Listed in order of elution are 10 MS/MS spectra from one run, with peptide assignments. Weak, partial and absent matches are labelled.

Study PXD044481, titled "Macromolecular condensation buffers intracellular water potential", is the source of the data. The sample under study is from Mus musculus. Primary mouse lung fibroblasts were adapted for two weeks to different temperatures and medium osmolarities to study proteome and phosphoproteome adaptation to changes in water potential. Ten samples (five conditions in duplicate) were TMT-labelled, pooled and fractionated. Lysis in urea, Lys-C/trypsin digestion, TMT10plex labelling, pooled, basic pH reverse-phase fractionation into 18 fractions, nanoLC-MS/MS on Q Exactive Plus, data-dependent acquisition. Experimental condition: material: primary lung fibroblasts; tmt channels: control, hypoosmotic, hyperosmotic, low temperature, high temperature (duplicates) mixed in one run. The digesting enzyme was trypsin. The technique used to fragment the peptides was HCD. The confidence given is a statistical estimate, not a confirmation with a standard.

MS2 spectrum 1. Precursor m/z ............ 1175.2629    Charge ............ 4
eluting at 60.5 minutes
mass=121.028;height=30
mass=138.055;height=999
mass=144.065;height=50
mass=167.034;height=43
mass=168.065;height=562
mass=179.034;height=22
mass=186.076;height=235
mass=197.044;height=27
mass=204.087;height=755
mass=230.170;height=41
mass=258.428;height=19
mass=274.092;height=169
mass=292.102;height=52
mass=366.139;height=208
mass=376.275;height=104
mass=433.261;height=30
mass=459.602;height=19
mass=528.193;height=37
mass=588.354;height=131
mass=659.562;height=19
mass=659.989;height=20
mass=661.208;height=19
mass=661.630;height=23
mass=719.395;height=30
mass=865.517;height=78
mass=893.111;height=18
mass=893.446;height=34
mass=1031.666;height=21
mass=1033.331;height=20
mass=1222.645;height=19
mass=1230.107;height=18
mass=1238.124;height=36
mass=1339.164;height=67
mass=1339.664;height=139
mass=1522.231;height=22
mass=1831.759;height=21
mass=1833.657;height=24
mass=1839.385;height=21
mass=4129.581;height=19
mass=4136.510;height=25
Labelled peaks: none made
Best match: no confident match
Precursor neutral mass: 4697.022 Da

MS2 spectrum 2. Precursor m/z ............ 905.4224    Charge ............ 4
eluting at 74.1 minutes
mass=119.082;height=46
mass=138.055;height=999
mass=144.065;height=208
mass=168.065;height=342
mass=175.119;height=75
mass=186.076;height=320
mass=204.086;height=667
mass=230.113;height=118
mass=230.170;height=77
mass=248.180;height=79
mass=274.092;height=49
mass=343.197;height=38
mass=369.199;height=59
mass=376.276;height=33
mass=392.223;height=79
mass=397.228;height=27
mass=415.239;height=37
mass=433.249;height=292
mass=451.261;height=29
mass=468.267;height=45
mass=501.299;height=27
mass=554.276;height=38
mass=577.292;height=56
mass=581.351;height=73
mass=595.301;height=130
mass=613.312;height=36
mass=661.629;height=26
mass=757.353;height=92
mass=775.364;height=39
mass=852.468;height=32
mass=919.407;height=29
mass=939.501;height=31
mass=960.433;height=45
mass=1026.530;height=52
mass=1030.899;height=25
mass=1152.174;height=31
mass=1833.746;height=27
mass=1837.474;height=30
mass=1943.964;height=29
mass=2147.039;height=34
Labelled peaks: none made
Best match: no confident match
Precursor neutral mass: 3617.660 Da

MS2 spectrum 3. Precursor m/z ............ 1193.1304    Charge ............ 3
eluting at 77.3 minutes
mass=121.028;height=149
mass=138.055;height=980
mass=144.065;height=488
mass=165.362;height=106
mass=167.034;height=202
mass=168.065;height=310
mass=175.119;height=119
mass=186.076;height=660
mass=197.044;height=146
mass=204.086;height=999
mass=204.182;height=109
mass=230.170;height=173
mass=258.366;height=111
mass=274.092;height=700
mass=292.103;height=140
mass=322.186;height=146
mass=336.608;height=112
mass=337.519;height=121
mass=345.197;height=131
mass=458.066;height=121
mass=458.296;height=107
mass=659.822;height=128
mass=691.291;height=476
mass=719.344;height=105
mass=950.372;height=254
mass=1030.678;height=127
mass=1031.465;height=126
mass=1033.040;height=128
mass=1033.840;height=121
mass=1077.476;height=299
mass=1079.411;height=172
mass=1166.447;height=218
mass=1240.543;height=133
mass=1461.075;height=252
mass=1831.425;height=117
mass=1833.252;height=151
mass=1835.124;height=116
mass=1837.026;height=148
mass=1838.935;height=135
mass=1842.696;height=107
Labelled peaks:
  175.119 y1 +R
  322.186 y2 +F
  719.344 y6
  1077.476 y9 +PTC(cam)
  1240.543 y10 +Y
  345.197 b1 +(tmt)-D
  691.291 b4 +C(cam)AD
  950.372 b7 +GSD
  1079.411 b8 +E
  1166.447 b9 +S
  138.055 HexNAc fragment oxonium
  144.065 HexNAc fragment oxonium
  168.065 HexNAc-2H2O oxonium
  186.076 HexNAc-H2O oxonium
  204.086 HexNAc oxonium
  274.092 NeuAc-H2O oxonium
  292.103 NeuAc oxonium
  1461.075 Y0++
  230.170 cleaved tag
Best match: (tmt)-DC(cam)ADGSDESPEC(cam)EYPTC(cam)GPNEFR + O-linked sugar of composition HexNAc1Hex1NeuAc1 (+656.228 Da) (site open)
Certainty: 90%
Precursor neutral mass: 3576.369 Da

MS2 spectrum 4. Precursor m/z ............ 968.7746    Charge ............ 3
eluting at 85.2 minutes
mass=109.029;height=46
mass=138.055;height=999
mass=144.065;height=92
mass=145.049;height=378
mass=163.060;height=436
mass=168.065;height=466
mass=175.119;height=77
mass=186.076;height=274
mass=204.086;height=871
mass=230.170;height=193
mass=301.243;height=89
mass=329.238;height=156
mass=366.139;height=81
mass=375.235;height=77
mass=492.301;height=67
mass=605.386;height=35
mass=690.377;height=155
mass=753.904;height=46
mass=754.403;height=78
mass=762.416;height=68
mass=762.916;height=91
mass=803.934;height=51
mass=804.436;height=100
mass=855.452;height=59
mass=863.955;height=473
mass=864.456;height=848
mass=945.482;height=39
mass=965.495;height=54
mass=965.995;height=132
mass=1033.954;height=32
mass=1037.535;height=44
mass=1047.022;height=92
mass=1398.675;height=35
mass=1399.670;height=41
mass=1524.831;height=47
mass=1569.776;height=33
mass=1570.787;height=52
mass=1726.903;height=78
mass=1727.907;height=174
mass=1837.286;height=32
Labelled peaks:
  175.119 y1 +R
  375.235 y3 +LS
  690.377 y6 +SVE
  329.238 b1 +(tmt)-V
  492.301 b2 +Y
  605.386 b3 +I
  301.243 a1
  138.055 HexNAc fragment oxonium
  144.065 HexNAc fragment oxonium
  168.065 HexNAc-2H2O oxonium
  186.076 HexNAc-H2O oxonium
  204.086 HexNAc oxonium
  366.139 HexHexNAc oxonium
  762.416 Y0++
  863.955 Y1++
  965.495 Y2++
  1726.903 Y1
  230.170 cleaved tag
  762.916 Y0++ 13C
  864.456 Y1++ 13C
  965.995 Y2++ 13C
  1727.907 Y1 13C
Best match: (tmt)-VYIN(HexNAc2Hex6)DSVELSR at M+2
Certainty: 90%
Chemical formula: C116[13C]4H197N18[15N]O62 | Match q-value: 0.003 | Species: Mus musculus | Precursor neutral mass: 2903.302 Da (M+2 peak) | Order not shown by the fragments: N4-D5, S6-E8, L9-S10

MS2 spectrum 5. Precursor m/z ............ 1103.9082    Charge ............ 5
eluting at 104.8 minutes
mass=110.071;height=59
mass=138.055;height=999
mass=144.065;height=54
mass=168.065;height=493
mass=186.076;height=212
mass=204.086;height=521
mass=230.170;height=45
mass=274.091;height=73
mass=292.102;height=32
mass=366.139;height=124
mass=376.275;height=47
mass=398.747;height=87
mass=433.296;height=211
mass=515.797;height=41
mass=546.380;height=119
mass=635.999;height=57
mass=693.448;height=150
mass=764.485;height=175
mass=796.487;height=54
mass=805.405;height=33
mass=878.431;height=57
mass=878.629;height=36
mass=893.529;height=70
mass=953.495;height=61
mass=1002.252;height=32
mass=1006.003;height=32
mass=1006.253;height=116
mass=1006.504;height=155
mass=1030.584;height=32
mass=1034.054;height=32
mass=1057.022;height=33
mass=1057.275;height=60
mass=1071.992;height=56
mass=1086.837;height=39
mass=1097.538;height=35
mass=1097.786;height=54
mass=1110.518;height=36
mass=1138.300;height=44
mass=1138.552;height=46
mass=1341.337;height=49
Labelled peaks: none made
Best match: no confident match
Precursor neutral mass: 5514.505 Da

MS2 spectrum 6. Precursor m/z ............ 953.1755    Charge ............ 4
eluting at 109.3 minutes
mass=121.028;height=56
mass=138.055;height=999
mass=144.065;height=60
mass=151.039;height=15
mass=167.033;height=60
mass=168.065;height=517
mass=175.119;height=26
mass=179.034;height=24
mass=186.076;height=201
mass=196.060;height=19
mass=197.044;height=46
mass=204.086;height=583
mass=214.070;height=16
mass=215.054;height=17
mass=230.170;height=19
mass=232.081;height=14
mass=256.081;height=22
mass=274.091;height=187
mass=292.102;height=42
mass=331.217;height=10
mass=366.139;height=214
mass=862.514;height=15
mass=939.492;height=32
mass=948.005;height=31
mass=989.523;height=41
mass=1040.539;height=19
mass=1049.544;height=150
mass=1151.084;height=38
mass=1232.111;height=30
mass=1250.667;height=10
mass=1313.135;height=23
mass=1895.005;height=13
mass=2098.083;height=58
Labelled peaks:
  175.119 y1 +R
  862.514 y7
  1250.667 y11
  331.217 b1 +(tmt)-T
  138.055 HexNAc fragment oxonium
  144.065 HexNAc fragment oxonium
  168.065 HexNAc-2H2O oxonium
  186.076 HexNAc-H2O oxonium
  204.086 HexNAc oxonium
  274.091 NeuAc-H2O oxonium
  292.102 NeuAc oxonium
  366.139 HexHexNAc oxonium
  948.005 Y0++
  1049.544 Y1++
  1151.084 Y2++
  1232.111 Y3++
  1313.135 Y4++
  1895.005 Y0
  2098.083 Y1
  230.170 cleaved tag
Best match: (tmt)-TAN(HexNAc4Hex5NeuAc1)ETSAEAYNLLLR at M+1
Certainty: 90%
Chemical formula: C152[13C]4H255N26[15N]O81 | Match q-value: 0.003 | Species: Mus musculus | Precursor neutral mass: 3808.673 Da (M+1 peak) | Order not shown by the fragments: A2-E4, T5-E8, A9-L14

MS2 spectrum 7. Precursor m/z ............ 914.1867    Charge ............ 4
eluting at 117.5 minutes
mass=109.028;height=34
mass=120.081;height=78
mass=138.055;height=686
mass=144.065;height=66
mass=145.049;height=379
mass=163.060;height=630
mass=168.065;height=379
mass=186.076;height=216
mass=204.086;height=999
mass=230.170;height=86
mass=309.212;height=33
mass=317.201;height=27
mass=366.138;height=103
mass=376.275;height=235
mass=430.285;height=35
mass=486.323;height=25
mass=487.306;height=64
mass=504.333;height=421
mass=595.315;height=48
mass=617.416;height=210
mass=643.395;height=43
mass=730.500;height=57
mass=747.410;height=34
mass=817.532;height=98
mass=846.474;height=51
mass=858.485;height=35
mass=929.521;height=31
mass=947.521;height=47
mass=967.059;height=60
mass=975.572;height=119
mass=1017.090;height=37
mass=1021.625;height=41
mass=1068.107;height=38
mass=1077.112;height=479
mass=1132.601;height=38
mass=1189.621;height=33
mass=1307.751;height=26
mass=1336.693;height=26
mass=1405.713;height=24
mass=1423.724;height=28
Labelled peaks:
  376.275 y1 +K(tmt)
  504.333 y2 +Q
  617.416 y3 +I
  309.212 y3++
  730.500 y4 +L
  817.532 y5 +S
  1021.625 y7 +GF
  1307.751 y10 +TGQ
  317.201 b1 +(tmt)-S
  430.285 b2 +I
  643.395 b4 +NV
  929.521 b7 +TGQ
  486.323 y2-H2O
  487.306 y2-NH3
  138.055 HexNAc fragment oxonium
  144.065 HexNAc fragment oxonium
  168.065 HexNAc-2H2O oxonium
  186.076 HexNAc-H2O oxonium
  204.086 HexNAc oxonium
  366.138 HexHexNAc oxonium
  975.572 Y0++
  1077.112 Y1++
  120.081 Imm-F
  230.170 cleaved tag
Best match: (tmt)-SIN(HexNAc2Hex8)VTGQGFSLIQK(tmt) at M+1
Certainty: 90%
Chemical formula: C146[13C]8H256N22[15N]2O75 | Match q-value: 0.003 | Precursor neutral mass: 3652.718 Da (M+1 peak) | Order not shown by the fragments: N3-V4, T5-Q7, G8-F9

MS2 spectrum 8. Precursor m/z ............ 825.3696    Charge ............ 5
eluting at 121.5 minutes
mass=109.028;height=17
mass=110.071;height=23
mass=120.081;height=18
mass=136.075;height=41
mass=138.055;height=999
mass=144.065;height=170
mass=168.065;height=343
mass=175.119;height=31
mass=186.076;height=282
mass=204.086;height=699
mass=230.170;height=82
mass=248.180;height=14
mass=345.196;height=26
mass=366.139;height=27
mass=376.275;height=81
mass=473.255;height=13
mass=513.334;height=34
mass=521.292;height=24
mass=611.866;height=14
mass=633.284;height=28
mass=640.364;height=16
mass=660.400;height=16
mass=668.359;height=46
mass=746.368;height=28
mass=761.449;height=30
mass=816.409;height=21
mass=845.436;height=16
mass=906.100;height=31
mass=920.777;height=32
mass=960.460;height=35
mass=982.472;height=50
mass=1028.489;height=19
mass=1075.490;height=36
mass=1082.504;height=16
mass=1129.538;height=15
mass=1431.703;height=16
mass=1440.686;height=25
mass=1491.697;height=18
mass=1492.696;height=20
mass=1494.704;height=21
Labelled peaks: none made
Best match: unassigned
Precursor neutral mass: 4121.812 Da

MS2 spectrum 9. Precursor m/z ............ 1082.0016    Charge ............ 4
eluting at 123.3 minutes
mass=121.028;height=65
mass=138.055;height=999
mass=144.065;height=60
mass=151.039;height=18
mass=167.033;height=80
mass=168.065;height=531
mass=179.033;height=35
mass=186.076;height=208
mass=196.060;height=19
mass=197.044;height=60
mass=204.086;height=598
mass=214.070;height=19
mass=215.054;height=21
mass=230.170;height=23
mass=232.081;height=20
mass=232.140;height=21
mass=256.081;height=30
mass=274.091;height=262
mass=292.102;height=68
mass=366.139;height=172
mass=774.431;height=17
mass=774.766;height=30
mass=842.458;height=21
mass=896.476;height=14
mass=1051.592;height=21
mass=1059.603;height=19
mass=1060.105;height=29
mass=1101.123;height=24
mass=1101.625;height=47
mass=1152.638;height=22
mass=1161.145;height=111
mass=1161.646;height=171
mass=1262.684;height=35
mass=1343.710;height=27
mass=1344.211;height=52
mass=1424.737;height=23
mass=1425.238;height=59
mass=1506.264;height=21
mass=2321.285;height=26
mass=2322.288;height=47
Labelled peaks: none made
Best match: no reliable match
Precursor neutral mass: 4323.977 Da

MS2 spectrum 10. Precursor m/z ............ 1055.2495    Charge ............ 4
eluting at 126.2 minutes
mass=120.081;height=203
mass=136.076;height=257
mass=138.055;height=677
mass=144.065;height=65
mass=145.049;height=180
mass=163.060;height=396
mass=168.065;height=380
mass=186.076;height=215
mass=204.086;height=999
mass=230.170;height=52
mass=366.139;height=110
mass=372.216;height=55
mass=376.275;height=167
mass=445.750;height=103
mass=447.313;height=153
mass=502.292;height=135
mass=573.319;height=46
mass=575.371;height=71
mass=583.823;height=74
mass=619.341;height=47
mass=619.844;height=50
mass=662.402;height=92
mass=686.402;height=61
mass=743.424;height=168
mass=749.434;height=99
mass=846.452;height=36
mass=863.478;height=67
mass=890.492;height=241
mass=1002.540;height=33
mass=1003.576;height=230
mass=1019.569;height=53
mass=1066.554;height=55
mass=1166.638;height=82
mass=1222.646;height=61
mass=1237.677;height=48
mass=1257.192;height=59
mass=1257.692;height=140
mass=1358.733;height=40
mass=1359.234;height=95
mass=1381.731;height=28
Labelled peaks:
  376.275 y1 +K(tmt)
  447.313 y2 +A
  575.371 y3 +Q
  662.402 y4 +S
  749.434 y5 +S
  863.478 y6 +N
  1019.569 y8 +GV
  573.319 b4
  686.402 b5 +L
  743.424 b6 +G
  890.492 b7 +F
  1003.576 b8 +L
  1166.638 b9 +Y
  1237.677 b10 +A
  1381.731 b12 +SG
  846.452 y6-NH3
  1002.540 y8-NH3
  138.055 HexNAc fragment oxonium
  144.065 HexNAc fragment oxonium
  168.065 HexNAc-2H2O oxonium
  186.076 HexNAc-H2O oxonium
  204.086 HexNAc oxonium
  366.139 HexHexNAc oxonium
  1257.192 Y0++
  1358.733 Y1++
  120.081 Imm-F
  136.076 Imm-Y
  230.170 cleaved tag
  1257.692 Y0++ 13C
  1359.234 Y1++ 13C
Best match: (tmt)-GQTGLGFLYASGLGVN(HexNAc2Hex8)SSQAK(tmt) at M+2
Certainty: 90%
Chemical formula: C170[13C]8H289N29[15N]2O84 | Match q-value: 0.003 | Species: Mus musculus | Precursor neutral mass: 4216.969 Da (M+2 peak) | Order not shown by the fragments: G1-G4, S11-G12, G14-V15